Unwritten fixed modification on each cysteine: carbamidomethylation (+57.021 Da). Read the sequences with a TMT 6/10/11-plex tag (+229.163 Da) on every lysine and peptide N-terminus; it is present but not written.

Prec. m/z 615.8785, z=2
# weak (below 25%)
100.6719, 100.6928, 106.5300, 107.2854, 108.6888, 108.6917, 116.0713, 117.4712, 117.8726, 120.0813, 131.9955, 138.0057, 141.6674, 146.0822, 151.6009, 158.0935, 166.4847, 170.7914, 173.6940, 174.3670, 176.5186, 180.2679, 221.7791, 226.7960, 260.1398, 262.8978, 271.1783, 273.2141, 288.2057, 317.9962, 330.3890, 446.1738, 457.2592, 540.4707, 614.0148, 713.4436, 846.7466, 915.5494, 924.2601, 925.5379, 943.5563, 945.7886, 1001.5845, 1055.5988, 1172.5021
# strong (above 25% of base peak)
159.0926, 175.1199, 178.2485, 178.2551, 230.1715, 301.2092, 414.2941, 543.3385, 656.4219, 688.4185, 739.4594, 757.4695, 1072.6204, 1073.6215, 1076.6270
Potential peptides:
- ALELTWLR, probability 0.99
Mass error: +7.3 ppm
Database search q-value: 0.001
Source protein: Glyoxalase/bleomycin resistance protein/dioxygenase (Dhaf_4885, B8G0E3)
Taxon: Desulfitobacterium hafniense
Stretches of unproven order: none
Assigned peaks: y1-NH3 (158.0935); imm(W) (159.0926); y1 (175.1199); intact tag (230.1715); y2-NH3 (271.1783); a1 (273.2141); y2 (288.2057); b1 (301.2092); b2 (414.2941); y3-NH3 (457.2592); b3 (543.3385); b4 (656.4219); y5 (688.4185); b5-H2O (739.4594); b5 (757.4695); b6-H2O (925.5379); b6 (943.5563)

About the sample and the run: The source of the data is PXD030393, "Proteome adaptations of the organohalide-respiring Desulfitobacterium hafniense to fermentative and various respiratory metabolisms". The sample was prepared from Desulfitobacterium hafniense DCB-2. Recorded for this sample: strain: DCB-2; material: cells; extract: OFF-Gel peptide fraction; fraction: 08. Proteins were cut into peptides with trypsin. Mass spectrometer Orbitrap Fusion Lumos, fragmentation HCD.